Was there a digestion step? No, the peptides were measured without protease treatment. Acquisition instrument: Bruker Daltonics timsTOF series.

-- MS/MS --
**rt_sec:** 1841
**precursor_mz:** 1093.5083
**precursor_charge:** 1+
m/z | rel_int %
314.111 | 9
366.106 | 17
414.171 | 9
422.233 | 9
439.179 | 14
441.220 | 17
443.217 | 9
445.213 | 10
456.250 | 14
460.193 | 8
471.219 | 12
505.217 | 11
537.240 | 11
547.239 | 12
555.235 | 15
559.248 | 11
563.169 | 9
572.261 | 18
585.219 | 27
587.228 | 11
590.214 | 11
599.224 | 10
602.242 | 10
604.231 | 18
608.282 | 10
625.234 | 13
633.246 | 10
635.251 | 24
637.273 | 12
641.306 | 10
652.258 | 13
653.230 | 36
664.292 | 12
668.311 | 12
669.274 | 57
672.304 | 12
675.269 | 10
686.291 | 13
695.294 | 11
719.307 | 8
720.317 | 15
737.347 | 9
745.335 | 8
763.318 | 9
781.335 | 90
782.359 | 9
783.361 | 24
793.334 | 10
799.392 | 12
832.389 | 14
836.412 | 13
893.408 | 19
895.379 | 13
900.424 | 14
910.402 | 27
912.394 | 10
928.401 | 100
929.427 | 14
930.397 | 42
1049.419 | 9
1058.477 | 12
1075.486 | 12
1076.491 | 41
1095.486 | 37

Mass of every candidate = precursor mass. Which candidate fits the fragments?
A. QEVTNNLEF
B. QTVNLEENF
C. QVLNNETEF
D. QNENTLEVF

Result: A, QEVTNNLEF.

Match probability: 98%
Assigned peaks: 443.22 (internal TNNL) | 471.22 (internal NNLE) | 505.22 (y4-17) | 555.24 (b5-17) | 572.26 (b5) | 668.31 (b6-18) | 669.27 (b6-17) | 686.29 (b6) | 719.31 (y6-18) | 720.32 (y6-17) | 737.35 (y6) | 782.36 (b7-17) | 799.39 (b7) | 836.41 (y7) | 900.42 (a8) | 910.40 (b8-18) | 928.40 (b8) | 1075.49 (precursor-18) | 1076.49 (precursor-17)